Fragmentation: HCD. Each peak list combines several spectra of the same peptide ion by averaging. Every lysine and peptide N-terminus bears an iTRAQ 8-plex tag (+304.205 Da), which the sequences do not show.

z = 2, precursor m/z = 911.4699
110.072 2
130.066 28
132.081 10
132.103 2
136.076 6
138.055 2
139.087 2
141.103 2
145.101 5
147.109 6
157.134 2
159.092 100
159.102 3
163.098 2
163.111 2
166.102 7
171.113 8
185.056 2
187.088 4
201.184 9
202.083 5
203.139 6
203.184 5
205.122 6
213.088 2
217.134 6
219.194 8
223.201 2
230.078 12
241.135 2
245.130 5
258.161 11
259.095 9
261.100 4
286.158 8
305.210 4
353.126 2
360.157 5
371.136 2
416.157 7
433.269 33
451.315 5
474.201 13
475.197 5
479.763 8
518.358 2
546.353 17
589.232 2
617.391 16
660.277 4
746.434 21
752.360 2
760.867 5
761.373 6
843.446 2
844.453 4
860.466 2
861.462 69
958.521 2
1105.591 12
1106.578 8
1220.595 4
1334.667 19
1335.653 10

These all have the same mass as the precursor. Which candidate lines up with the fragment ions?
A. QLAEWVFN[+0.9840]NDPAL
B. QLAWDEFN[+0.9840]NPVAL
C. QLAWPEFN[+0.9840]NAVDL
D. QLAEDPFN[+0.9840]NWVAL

QLAEDPFN[+0.9840]NWVAL, labeled D. Ion matches (b and y): 6 for A, 5 for B, 4 for C and 11 for D.

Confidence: high, 85%
Could also be: QLAEDPFNN[+0.9840]WVAL (very low, 15%)
Peak identities for the leading candidate: 159.092 -> immonium W | 861.462 -> b5 | 433.269 -> b1 | 746.434 -> b4 | 1334.667 -> b9 | 546.353 -> b2 | 617.391 -> b3 | 474.201 -> internal PFN[+0.9840]N | 230.078 -> internal N[+0.9840]N | 1105.591 -> b7 | 258.161 -> internal WV-CO | 1335.653 -> b9 isotope | 286.158 -> internal WV | 1106.578 -> b7 isotope | 171.113 -> internal VA | 416.157 -> internal N[+0.9840]NW | 217.134 -> internal PF-CO | 203.139 -> y2 | 475.197 -> internal PFN[+0.9840]N isotope | 245.130 -> internal PF | 202.083 -> internal N[+0.9840]N-CO | 360.157 -> internal DPF | 305.210 -> intact tag | 660.277 -> internal PFN[+0.9840]NW | 1220.595 -> b8 | 844.453 -> b5-NH3 | 958.521 -> b6 | 518.358 -> a2 | 843.446 -> b5-H2O | 213.088 -> internal DP | 132.103 -> y1